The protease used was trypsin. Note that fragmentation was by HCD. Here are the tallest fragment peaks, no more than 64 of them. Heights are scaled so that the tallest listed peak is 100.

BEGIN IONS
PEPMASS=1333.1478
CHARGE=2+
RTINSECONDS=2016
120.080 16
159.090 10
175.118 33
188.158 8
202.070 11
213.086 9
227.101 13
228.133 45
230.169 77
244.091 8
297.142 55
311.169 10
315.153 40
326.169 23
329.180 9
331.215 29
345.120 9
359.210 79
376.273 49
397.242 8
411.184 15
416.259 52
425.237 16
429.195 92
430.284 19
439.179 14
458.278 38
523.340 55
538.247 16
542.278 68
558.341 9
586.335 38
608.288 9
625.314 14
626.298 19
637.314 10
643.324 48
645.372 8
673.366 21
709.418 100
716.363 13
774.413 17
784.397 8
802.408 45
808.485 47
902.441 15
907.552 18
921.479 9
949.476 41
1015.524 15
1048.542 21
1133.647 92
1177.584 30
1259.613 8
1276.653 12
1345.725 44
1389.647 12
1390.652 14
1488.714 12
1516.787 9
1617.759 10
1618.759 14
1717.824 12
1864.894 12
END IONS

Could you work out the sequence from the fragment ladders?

With a charge of 2+, the precursor at m/z 1333.1478 amounts to 2664.281 Da as a neutral molecule.

Series: y; read from: C-terminus; start: water plus a proton (19.018):
y1 175.118: +156.100 = R
y3 416.259: +241.141 = a gap that fits L/I + Q (order open)
y? 716.363: +300.104 = a gap that fits H + Y, or N + W (order open)
y? 902.441: +186.078 = W
y? 1015.524: +113.083 = L/I
y? 1389.647: +374.123 = an unread stretch
y? 1488.714: +99.067 = V
y? 1617.759: +129.045 = E
Subtract the last y ion from the whole peptide (MH+): 1047.53 = an unread stretch

b fragments, read from the N-terminus, starting with one proton (1.007):
b1 359.210: +358.203 = E with the terminal +229.16
b2 458.278: +99.068 = V
b3 586.335: +128.057 = Q
b4 673.366: +87.031 = S
b5 802.408: +129.042 = E
b6 949.476: +147.068 = F
b7 1048.542: +99.066 = V
b8 1177.584: +129.042 = E
b9 1276.653: +99.069 = V

Together the steps give (+229.16)-EVQSEFVEV[374.123]LW[300.104][241.141]R, with each open stretch written as its mass. Read L as L or I.

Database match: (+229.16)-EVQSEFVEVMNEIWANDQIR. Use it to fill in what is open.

MNE weighs 374.126, for the gap of 374.123.
AND weighs 300.107, for the gap of 300.104.
QI weighs 241.143, for the gap of 241.141.
Calculated mass 2664.306 Da; observed 2664.281 Da.

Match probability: 0.99
What each peak is: y1 +R (175.12) | y3 +QI (416.26) | y6 +AND (716.36) | y7 +W (902.44) | y8 +I (1015.52) | y11 +MNE (1389.65) | y12 +V (1488.71) | y13 +E (1617.76) | b1 +(+229.16)-E (359.21) | b2 +V (458.28) | b3 +Q (586.34) | b4 +S (673.37) | b5 +E (802.41) | b6 +F (949.48) | b7 +V (1048.54) | b8 +E (1177.58) | b9 +V (1276.65) | b5-H2O (784.40) | a1 (331.22) | a2 (430.28) | a3 (558.34) | a4 (645.37) | a5 (774.41) | a6 (921.48) | imm(F) (120.08) | imm(W) (159.09) | tag ion (230.17) | y11 iso1 (1390.65) | y13 iso1 (1618.76)